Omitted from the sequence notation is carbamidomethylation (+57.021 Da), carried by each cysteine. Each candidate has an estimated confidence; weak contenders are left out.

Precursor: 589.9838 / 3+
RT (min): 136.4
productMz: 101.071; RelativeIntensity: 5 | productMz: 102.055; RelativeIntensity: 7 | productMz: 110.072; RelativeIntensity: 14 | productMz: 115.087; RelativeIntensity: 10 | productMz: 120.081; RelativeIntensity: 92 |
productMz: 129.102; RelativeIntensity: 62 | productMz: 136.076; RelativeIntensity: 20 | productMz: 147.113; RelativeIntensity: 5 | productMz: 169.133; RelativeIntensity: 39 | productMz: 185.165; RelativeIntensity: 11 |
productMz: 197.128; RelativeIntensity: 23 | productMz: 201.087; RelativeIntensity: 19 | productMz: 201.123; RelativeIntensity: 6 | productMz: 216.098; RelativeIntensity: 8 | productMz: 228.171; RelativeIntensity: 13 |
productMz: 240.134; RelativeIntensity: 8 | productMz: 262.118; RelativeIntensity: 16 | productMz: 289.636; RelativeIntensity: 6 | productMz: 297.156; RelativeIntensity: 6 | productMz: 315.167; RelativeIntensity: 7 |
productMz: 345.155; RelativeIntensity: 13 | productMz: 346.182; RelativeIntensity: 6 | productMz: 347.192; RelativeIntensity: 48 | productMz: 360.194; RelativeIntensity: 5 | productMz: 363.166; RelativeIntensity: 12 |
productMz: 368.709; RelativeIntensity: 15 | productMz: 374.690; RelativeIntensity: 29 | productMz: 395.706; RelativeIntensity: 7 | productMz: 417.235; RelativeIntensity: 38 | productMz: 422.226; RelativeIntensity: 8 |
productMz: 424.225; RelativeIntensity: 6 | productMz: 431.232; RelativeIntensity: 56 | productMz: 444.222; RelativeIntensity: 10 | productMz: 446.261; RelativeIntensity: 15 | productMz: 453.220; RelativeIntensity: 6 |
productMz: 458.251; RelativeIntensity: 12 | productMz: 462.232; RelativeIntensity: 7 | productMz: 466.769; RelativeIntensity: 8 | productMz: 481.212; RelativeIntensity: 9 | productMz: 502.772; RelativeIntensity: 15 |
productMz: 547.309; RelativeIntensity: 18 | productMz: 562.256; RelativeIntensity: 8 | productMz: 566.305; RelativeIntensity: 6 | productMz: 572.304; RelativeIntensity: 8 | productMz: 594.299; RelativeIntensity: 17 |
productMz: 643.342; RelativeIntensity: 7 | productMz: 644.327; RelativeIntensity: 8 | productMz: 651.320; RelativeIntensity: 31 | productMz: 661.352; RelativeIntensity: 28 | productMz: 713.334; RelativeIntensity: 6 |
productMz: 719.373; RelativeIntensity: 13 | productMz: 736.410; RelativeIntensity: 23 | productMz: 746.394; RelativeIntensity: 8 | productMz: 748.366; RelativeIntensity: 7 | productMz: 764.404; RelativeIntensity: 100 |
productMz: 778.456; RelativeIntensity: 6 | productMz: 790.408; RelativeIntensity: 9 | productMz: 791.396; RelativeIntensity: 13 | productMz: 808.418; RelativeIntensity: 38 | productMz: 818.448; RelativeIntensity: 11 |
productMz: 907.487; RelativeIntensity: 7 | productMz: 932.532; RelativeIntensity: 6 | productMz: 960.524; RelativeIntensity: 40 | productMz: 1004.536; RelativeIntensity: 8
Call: GGQTHLGLPVFNTVKEA
Posterior probability: 0.99
Other candidates: n/a
PTMs: none; Precursor error: -1.1 ppm; Share of listed intensity explained: 73%; Bonds covered: 10 of 16; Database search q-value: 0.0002; Observed mass: 1766.930 Da; Termini: one end was not made by the enzyme; Residues the ladder does not order: G1-H5, K15-A17
Labelled peaks: imm Q at 101.071; imm E at 102.055; imm H at 110.072; imm F at 120.081; internal PV-CO at 169.133; internal PV at 197.128; y2-H2O at 201.087; internal TV at 201.123; internal NT at 216.098; internal VK at 228.171; internal FN at 262.118; internal NTV-H2O at 297.156; internal NTV at 315.167; internal FNT-H2O at 345.155; y3 at 347.192; internal FNT at 363.166; y7-H2O^2+ at 395.706; b9-H2O^2+ at 422.226; b9^2+ at 431.232; y4 at 446.261; a5 at 453.220; internal VFNT at 462.232; b5 at 481.212; y9^2+ at 502.772; y5 at 547.309; a6 at 566.305; b6 at 594.299; y6-H2O at 643.342; y6-NH3 at 644.327; b7 at 651.320; y6 at 661.352; a8 at 736.410; b8-H2O at 746.394; b8 at 764.404; y7-H2O at 790.408; y7-NH3 at 791.396; y7 at 808.418; y15-H2O^2+ at 818.448; y8 at 907.487; a10 at 932.532; b10 at 960.524; y9 at 1004.536

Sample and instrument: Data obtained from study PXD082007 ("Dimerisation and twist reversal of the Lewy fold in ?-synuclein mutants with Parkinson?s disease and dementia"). Organism of origin: Homo sapiens. Digestion enzyme: trypsin. MS2 fragmentation method: HCD.